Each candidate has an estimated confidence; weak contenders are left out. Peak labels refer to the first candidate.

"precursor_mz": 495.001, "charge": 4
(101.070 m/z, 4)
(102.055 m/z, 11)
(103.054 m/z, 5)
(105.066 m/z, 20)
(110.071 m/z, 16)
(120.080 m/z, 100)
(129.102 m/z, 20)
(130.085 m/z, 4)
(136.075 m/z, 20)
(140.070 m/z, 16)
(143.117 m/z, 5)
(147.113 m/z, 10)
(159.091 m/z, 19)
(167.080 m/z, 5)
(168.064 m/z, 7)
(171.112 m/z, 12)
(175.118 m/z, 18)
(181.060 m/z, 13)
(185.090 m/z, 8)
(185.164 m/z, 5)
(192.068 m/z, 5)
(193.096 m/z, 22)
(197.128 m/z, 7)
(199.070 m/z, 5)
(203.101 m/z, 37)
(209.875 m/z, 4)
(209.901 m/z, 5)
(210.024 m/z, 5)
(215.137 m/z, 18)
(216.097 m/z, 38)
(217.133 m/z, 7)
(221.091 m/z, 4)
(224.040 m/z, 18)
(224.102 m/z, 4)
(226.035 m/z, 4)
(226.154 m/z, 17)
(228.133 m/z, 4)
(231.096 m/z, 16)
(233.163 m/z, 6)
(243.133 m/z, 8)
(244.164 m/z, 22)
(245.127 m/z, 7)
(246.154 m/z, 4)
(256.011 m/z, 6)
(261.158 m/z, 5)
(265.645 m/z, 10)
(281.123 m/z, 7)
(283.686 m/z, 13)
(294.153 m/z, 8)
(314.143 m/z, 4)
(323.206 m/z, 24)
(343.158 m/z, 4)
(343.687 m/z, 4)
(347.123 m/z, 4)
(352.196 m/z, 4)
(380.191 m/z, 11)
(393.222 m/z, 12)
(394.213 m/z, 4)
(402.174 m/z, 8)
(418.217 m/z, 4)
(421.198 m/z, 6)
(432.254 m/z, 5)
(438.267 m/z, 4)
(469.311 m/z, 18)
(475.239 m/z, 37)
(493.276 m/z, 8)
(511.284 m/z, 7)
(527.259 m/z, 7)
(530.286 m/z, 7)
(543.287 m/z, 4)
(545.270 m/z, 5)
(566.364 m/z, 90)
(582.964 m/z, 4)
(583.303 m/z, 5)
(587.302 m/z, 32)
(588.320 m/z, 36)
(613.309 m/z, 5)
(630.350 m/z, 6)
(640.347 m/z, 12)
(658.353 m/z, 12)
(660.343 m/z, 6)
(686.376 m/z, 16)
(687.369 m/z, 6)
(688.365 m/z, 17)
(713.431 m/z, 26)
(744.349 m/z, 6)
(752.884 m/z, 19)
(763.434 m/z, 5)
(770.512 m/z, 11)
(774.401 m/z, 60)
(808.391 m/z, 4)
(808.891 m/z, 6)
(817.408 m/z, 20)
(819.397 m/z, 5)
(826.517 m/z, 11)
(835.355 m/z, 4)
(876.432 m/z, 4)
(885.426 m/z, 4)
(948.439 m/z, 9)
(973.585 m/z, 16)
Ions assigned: 120.080 (Imm-F); 203.101 (a2); 587.302 (y5); 817.408 (y13++); 136.075 (Imm-Y); 752.884 (y12++); 175.118 (y1); 688.365 (y11++); 231.096 (b2); 110.071 (Imm-H); 686.376 (y6); 393.222 (y3); 102.055 (Imm-E); 265.645 (y4++); 294.153 (y5++); 530.286 (y4); 808.891 (y13-NH3++); 545.270 (y13+++); 583.303 (y14+++ isotope); 246.154 (y2); 808.391 (y13-H2O++); 101.070 (Imm-Q); 343.687 (y6++); 582.964 (y14+++)
Proposed peptide: TELEEYRQELVGHFAR
Reliability: 99%
Modified residues: none | Intensity explained: 31% | Order taken from the database: T1-E2, Y6-L10

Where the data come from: Digestion of the proteins employed trypsin. Instrument | Q Exactive HF.